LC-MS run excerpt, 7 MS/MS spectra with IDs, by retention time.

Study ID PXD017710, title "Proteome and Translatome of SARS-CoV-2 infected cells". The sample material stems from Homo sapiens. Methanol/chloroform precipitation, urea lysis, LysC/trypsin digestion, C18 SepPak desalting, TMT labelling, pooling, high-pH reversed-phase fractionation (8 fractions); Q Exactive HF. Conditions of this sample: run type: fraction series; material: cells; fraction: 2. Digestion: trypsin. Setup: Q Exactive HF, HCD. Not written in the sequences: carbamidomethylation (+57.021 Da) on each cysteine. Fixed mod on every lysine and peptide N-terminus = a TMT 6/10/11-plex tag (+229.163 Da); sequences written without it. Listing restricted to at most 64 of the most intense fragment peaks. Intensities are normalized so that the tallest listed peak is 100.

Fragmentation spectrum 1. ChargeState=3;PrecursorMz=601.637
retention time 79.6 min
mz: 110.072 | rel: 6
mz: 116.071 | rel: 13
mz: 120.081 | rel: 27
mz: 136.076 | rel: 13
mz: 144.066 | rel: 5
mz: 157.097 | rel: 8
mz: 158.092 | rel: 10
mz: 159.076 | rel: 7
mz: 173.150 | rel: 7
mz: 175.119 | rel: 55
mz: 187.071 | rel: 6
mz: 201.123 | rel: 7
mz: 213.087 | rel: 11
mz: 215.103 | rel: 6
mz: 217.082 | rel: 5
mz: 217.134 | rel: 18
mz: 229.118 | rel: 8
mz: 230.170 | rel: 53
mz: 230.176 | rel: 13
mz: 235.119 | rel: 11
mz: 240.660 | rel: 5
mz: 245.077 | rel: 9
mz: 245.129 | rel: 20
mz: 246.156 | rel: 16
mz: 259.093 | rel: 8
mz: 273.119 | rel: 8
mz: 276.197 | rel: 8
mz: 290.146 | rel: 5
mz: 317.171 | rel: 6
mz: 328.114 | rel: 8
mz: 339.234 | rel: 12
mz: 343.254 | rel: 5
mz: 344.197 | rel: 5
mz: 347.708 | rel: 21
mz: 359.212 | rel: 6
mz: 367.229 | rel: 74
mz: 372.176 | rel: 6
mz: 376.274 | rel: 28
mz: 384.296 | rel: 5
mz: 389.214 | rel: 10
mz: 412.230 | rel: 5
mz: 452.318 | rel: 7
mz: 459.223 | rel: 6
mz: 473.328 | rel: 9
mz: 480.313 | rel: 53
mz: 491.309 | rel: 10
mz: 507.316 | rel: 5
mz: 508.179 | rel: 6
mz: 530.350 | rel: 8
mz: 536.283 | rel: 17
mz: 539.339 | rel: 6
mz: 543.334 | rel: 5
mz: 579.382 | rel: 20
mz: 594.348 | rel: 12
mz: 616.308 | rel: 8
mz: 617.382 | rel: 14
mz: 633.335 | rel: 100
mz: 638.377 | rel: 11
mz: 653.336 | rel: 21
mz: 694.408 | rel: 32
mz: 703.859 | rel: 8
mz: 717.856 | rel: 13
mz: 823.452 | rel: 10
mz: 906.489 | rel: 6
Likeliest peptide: HLVDETMDPFVDR [secure, 99%]
Calculated mass: 1801.8872 Da | Backbone bonds with an ion: 10 of 12 | Protein's organism: Homo sapiens | Order not fixed by the main ion series: T6-D8
Annotation:
y_1 +R	175.119
y_2 +D	290.146
y_3 +V	389.214
y_4 +F	536.283
y_5 +P	633.335
y_5^2	317.171
b_1 +H	367.229
b_2 +L	480.313
b_2^2	240.660
b_3 +V	579.382
b_4 +D	694.408
b_4^2	347.708
b_5 +E	823.452
b_5^2	412.230
y_1-NH3	158.092
y_2-NH3	273.119
y_5-NH3	616.308
b_6-H2O	906.489
a_1	339.234
a_2	452.318
internal-DP	213.087
internal-VD	215.103
internal-DE-CO	217.082
internal-PF-CO	217.134
internal-DE	245.077
internal-PF	245.129
internal-PFV	344.197
internal-DPFV	459.223
imm(H)	110.072
imm(F)	120.081
tag ion	230.170

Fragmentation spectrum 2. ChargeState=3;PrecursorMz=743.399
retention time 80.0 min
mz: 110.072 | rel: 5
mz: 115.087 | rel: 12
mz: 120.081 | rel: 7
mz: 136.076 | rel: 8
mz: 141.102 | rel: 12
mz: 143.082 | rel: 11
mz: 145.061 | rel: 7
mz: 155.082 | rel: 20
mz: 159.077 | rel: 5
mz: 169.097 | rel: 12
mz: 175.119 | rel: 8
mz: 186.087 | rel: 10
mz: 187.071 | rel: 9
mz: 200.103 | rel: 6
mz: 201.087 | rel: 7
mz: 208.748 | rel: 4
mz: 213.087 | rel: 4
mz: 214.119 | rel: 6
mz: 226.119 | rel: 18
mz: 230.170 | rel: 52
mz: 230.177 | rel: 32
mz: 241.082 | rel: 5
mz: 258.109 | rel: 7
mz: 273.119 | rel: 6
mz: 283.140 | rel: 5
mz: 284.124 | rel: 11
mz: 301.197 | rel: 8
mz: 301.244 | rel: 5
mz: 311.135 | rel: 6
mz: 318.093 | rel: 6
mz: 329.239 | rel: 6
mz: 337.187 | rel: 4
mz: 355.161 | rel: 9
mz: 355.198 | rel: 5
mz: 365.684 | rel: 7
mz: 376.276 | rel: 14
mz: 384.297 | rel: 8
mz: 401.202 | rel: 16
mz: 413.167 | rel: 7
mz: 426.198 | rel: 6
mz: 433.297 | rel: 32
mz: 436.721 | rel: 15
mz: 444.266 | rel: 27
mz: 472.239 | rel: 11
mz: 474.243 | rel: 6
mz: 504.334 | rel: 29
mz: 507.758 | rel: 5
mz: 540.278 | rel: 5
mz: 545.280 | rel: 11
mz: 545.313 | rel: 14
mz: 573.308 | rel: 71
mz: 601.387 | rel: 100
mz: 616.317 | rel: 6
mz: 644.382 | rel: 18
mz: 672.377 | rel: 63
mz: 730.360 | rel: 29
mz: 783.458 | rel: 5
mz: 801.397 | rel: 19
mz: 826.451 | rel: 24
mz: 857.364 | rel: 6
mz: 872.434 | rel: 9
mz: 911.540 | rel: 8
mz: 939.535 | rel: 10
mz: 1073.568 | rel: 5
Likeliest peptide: VDEVPGLSGQSDDVPAGK [secure, 99%]
Calculated mass: 2227.1738 Da | Backbone bonds with an ion: 10 of 17 | Protein's organism: Homo sapiens | Order not fixed by the main ion series: P5-G6, S8-V14
Annotation:
y_1 +K	376.276
y_2 +G	433.297
y_3 +A	504.334
y_4 +P	601.387
y_4^2	301.197
b_1 +V	329.239
b_2 +D	444.266
b_3 +E	573.308
b_4 +V	672.377
b_6 +PG	826.451
b_7 +L	939.535
a_1	301.244
a_3	545.313
a_4	644.382
a_7	911.540
internal-PA-CO	141.102
internal-SG	145.061
internal-PG	155.082
internal-PA	169.097
internal-GQ	186.087
internal-PAG	226.119
internal-SGQ	273.119
internal-SDD	318.093
internal-PGLS	355.198
internal-PGLSGQ	540.278
tag ion	230.170

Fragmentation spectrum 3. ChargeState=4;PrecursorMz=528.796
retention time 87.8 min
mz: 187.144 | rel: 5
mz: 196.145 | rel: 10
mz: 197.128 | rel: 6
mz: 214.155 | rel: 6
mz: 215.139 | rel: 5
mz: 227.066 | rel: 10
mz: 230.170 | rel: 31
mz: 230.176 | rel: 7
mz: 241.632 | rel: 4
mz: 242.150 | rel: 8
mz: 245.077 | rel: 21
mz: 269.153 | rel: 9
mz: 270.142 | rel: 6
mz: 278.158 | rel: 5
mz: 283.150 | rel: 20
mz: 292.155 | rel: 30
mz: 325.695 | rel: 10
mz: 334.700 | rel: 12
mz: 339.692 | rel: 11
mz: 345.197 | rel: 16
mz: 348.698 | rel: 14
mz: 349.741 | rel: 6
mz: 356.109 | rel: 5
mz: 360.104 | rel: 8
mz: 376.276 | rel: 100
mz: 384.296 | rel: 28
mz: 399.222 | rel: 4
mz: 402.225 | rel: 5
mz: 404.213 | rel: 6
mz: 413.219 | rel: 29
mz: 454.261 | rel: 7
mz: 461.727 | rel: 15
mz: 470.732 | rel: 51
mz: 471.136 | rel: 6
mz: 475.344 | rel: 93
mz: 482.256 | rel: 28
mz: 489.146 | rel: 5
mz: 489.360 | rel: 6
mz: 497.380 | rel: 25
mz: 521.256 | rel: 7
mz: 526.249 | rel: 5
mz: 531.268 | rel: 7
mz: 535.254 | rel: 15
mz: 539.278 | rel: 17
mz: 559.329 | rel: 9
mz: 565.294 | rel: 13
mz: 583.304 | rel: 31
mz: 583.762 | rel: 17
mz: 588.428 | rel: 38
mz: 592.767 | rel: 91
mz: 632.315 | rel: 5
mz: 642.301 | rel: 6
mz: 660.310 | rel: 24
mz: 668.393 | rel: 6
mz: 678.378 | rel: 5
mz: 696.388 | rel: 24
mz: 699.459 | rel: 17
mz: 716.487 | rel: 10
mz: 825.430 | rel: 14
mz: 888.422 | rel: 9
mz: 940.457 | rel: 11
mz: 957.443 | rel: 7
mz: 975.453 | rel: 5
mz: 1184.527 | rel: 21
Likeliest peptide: DHTLEDEDVIQIVK [secure, 99%]
Calculated mass: 2111.1516 Da | Backbone bonds with an ion: 13 of 13 | Protein's organism: Homo sapiens | Order not fixed by the main ion series: none
Annotation:
y_1 +K	376.276
y_2 +V	475.344
y_3 +I	588.428
y_4 +Q	716.487
b_1 +D	345.197
b_2 +H	482.256
b_2^2	241.632
b_3 +T	583.304
b_3^2	292.155
b_4 +L	696.388
b_4^2	348.698
b_5 +E	825.430
b_5^2	413.219
b_6 +D	940.457
b_6^2	470.732
b_7^2 +E	535.254
b_8 +D	1184.527
b_8^2	592.767
b_9^2 +V	642.301
y_4-NH3	699.459
b_3-H2O	565.294
b_3-H2O^2	283.150
b_4-H2O	678.378
b_4-H2O^2	339.692
b_5-H2O^2	404.213
b_6-H2O^2	461.727
b_7-H2O^2	526.249
b_8-H2O^2	583.762
a_2	454.261
a_4	668.393
internal-TL-CO	187.144
internal-TL-H2O	197.128
internal-IQ-CO	214.155
internal-TL	215.139
internal-ED-H2O	227.066
internal-IQ	242.150
internal-ED	245.077
internal-DED	360.104
internal-EDED	489.146
tag ion	230.170

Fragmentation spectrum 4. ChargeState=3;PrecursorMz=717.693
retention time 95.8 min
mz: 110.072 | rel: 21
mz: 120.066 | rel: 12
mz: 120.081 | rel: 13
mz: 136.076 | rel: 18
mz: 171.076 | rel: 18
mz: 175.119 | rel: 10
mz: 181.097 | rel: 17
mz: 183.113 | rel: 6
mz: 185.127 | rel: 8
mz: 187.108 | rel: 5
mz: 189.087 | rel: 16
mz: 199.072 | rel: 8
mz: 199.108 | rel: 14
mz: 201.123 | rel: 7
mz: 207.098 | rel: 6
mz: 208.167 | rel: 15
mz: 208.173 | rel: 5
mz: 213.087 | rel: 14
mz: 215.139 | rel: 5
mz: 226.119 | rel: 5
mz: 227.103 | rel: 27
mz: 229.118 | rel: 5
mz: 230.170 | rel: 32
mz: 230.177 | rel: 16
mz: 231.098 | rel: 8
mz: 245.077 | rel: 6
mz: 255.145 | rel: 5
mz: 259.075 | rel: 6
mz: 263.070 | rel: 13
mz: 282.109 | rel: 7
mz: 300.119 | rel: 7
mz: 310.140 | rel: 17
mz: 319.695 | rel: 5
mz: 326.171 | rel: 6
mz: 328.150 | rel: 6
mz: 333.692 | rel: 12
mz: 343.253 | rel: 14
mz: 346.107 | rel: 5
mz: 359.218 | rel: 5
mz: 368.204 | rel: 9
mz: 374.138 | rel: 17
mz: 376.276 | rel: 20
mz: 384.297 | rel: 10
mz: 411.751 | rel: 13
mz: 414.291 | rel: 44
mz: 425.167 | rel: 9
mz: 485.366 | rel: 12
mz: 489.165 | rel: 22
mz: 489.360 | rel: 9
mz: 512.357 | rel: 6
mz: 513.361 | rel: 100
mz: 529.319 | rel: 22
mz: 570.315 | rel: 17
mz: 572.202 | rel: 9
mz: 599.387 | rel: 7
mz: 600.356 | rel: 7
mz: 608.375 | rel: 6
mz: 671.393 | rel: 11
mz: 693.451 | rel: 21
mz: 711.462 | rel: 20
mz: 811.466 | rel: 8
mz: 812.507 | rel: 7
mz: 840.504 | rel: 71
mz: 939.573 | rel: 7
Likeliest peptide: LAVPTEVSTEVPEM[Oxidation]DTST [probable, 90%]
Calculated mass: 2150.0503 Da | Backbone bonds with an ion: 8 of 17 | Protein's organism: Homo sapiens | Order not fixed by the main ion series: P4-T5, S8-T16
Annotation:
y_1 +T	120.066
y_2 +S	207.098
b_1 +L	343.253
b_2 +A	414.291
b_3 +V	513.361
b_5 +PT	711.462
b_6 +E	840.504
b_7 +V	939.573
y_2-H2O	189.087
b_5-H2O	693.451
a_3	485.366
a_6	812.507
internal-PTE-H2O	310.140
internal-EVP	326.171
internal-PTE	328.150
internal-PEM[Oxidation]	374.138
internal-PEM[Oxidation]D	489.165
tag ion	230.170

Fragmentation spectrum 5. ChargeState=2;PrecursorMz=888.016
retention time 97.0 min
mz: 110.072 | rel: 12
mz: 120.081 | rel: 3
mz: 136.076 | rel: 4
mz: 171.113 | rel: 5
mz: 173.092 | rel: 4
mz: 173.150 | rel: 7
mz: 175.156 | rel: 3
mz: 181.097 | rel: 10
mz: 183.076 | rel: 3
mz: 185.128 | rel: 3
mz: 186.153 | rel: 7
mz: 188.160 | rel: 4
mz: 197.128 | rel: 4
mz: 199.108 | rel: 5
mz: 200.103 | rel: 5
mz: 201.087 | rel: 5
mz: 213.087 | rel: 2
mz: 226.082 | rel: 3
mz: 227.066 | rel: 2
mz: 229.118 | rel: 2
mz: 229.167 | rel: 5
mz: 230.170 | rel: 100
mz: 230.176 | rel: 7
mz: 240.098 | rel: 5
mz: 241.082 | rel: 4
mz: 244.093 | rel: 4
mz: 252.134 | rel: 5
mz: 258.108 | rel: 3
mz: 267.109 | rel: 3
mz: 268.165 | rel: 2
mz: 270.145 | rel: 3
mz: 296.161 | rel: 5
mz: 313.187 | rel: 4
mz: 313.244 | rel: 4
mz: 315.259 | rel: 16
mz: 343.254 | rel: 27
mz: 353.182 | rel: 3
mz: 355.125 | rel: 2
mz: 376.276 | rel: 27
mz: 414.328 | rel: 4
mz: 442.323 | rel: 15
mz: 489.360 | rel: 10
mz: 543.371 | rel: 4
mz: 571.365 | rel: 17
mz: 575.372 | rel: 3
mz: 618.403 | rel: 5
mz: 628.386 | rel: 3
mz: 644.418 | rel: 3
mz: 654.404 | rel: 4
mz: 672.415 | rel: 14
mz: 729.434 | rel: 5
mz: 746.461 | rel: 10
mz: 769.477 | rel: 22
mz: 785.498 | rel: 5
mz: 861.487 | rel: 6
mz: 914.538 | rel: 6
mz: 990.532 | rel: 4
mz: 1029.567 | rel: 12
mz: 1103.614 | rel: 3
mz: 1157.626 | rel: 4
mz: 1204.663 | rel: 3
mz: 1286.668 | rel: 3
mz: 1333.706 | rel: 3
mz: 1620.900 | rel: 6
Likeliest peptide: LVETLEDQELK [secure, 99%]
Calculated mass: 1774.0130 Da | Backbone bonds with an ion: 10 of 10 | Order not fixed by the main ion series: none
Annotation:
y_1 +K	376.276
y_2 +L	489.360
y_3 +E	618.403
y_4 +Q	746.461
y_5 +D	861.487
y_6 +E	990.532
y_7 +L	1103.614
y_8 +T	1204.663
y_9 +E	1333.706
b_1 +L	343.254
b_2 +V	442.323
b_3 +E	571.365
b_4 +T	672.415
b_5 +L	785.498
b_6 +E	914.538
b_7 +D	1029.567
b_8 +Q	1157.626
b_9 +E	1286.668
y_4-NH3	729.434
b_4-H2O	654.404
a_1	315.259
a_2	414.328
a_3	543.371
a_4	644.418
internal-VE	229.118
internal-QE-H2O	240.098
internal-DQ	244.093
internal-QE	258.108
tag ion	230.170

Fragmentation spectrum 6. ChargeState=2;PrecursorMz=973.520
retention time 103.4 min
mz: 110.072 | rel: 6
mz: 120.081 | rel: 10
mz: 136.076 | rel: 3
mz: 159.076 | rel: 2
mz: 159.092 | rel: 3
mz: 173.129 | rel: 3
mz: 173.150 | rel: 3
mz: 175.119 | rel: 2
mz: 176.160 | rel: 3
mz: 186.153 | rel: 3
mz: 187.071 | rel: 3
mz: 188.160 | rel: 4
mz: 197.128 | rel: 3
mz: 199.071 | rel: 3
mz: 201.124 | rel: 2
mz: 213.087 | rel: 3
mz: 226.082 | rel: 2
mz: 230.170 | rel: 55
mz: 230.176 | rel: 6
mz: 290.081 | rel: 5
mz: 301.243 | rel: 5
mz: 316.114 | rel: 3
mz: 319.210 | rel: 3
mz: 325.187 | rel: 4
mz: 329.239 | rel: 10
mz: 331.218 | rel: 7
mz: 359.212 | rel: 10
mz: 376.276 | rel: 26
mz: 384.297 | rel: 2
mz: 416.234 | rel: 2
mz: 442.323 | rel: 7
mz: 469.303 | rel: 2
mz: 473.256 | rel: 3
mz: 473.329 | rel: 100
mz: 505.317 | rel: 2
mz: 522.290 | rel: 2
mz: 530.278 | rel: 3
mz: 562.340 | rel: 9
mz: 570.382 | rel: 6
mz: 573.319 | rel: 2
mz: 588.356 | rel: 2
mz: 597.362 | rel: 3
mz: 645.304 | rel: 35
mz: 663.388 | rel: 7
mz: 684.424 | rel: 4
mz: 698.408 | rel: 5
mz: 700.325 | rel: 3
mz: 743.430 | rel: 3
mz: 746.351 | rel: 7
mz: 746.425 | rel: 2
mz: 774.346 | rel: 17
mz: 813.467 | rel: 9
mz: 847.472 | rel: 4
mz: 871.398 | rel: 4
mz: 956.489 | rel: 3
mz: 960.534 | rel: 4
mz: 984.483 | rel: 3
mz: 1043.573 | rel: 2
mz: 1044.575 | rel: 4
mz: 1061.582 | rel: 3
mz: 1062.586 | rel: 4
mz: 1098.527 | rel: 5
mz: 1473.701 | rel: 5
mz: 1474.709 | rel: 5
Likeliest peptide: EGGGDEPLNFLDPK [secure, 99%]
Calculated mass: 1945.0199 Da | Backbone bonds with an ion: 12 of 13 | Protein's organism: Homo sapiens | Order not fixed by the main ion series: F10-L11
Annotation:
y_1 +K	376.276
y_2 +P	473.329
y_3 +D	588.356
b_1 +E	359.212
b_2 +G	416.234
b_3 +G	473.256
b_4 +G	530.278
b_5 +D	645.304
b_6 +E	774.346
b_7 +P	871.398
b_8 +L	984.483
b_9 +N	1098.527
b_12 +FLD	1473.701
a_1	331.218
a_6	746.351
a_8	956.489
internal-DP	213.087
internal-PLN	325.187
imm(F)	120.081
tag ion	230.170
b_12 iso1	1474.709
Probable co-eluting peptide: VIQNEFTVGEECELETM[Oxidation]TGEK/3 at m/z 973.15, with b_2 442.323, y_2 505.317, y_3 562.340, b_3 570.382, y_4 663.388, b_4 684.424, b_5 813.467, b_6 960.534, b_7 1061.582

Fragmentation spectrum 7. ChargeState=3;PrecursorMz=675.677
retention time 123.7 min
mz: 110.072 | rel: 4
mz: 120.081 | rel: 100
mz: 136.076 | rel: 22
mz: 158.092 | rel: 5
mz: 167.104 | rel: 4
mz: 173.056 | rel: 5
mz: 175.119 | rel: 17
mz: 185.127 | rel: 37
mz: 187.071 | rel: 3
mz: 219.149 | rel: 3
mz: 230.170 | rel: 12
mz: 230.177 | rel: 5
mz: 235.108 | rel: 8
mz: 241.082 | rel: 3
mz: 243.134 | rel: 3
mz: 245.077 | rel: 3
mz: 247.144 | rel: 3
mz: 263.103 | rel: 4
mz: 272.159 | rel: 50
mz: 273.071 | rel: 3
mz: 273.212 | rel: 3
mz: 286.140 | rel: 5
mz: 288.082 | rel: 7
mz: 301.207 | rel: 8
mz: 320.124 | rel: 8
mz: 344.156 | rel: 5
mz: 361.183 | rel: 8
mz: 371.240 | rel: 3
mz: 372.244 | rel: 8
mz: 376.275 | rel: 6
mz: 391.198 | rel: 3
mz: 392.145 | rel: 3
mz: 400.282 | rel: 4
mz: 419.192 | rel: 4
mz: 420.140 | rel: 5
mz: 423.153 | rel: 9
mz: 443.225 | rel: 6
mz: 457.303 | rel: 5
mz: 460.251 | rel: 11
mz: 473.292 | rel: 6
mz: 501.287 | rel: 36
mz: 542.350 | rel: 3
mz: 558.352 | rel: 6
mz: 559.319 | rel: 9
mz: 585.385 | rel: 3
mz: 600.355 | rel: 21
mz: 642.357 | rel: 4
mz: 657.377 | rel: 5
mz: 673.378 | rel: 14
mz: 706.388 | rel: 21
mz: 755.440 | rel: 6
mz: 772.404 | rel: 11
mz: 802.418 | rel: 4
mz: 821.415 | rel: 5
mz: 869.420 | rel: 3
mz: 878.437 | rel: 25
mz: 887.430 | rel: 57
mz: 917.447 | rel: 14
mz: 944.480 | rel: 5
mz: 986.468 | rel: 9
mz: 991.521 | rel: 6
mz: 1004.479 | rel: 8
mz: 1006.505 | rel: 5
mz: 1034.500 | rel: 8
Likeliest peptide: AAEVGDDFLGDFVVGER [secure, 99%]
Calculated mass: 2024.0054 Da | Backbone bonds with an ion: 15 of 16 | Protein's organism: Homo sapiens | Order not fixed by the main ion series: G15-E16
Annotation:
y_1 +R	175.119
y_3 +GE	361.183
y_4 +V	460.251
y_5 +V	559.319
y_6 +F	706.388
y_7 +D	821.415
y_8 +G	878.437
y_9 +L	991.521
b_1 +A	301.207
b_2 +A	372.244
b_3 +E	501.287
b_4 +V	600.355
b_5 +G	657.377
b_6 +D	772.404
b_7 +D	887.430
b_8 +F	1034.500
y_1-NH3	158.092
y_3-NH3	344.156
y_4-NH3	443.225
b_7-H2O	869.420
a_1	273.212
a_3	473.292
a_8	1006.505
internal-GD	173.056
internal-GE	187.071
internal-FV-CO	219.149
internal-DF-CO	235.108
internal-FV	247.144
internal-DF	263.103
internal-EVG	286.140
internal-GDD	288.082
internal-GDF	320.124
internal-GDFV	419.192
imm(F)	120.081
tag ion	230.170